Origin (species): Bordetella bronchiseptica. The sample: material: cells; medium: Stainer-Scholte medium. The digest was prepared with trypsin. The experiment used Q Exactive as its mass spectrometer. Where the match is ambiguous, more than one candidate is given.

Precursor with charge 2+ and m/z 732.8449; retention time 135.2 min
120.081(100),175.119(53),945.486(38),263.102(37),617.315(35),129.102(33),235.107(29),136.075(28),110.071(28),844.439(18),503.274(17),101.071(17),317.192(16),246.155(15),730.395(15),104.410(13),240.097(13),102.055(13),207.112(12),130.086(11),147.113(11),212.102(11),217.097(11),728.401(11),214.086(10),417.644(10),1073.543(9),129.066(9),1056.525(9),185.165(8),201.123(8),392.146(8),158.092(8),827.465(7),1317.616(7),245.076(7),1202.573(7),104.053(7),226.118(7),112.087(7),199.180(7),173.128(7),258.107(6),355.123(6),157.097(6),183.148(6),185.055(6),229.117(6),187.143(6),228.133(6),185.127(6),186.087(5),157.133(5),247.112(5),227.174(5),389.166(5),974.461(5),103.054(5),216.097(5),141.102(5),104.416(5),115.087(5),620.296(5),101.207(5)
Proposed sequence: FDEQTNINWAAR
ID confidence: 99%
Lower-ranked matches: none
Mods: none; Formula: C64H93N19O21; Monoisotopic mass: 1463.6793 Da; Explained intensity: 58%; Backbone bonds with an ion: 11 of 11; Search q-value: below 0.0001; Species: Bordetella bronchiseptica; Residues whose order the peaks leave open: none
Peaks accounted for:
120.081(100) = imm. F,175.119(53) = y1,945.486(38) = y8,263.102(37) = b2,617.315(35) = y5,129.102(33) = unknown,235.107(29) = a2,136.075(28) = unknown,110.071(28) = unknown,844.439(18) = y7,503.274(17) = y4,101.071(17) = imm. Q,317.192(16) = y3,246.155(15) = y2,730.395(15) = y6,104.410(13) = unknown,240.097(13) = int EQ-H2O,102.055(13) = imm. E,207.112(12) = unknown,130.086(11) = unknown,147.113(11) = unknown,212.102(11) = unknown,217.097(11) = unknown,728.401(11) = unknown,214.086(10) = unknown,417.644(10) = unknown,1073.543(9) = y9,129.066(9) = unknown,1056.525(9) = y9-NH3,185.165(8) = unknown,201.123(8) = unknown,392.146(8) = b3,158.092(8) = y1-NH3,827.465(7) = unknown,1317.616(7) = y11,245.076(7) = int DE,1202.573(7) = unknown,104.053(7) = unknown,226.118(7) = unknown,112.087(7) = imm. R-NH3,199.180(7) = unknown,173.128(7) = unknown,258.107(6) = int EQ,355.123(6) = unknown,157.097(6) = unknown,183.148(6) = unknown,185.055(6) = unknown,229.117(6) = unknown,187.143(6) = unknown,228.133(6) = int NI,185.127(6) = unknown,186.087(5) = unknown,157.133(5) = unknown,247.112(5) = unknown,227.174(5) = unknown,389.166(5) = unknown,974.461(5) = unknown,103.054(5) = unknown,216.097(5) = int TN,141.102(5) = unknown,104.416(5) = unknown,115.087(5) = unknown,620.296(5) = unknown,101.207(5) = unknown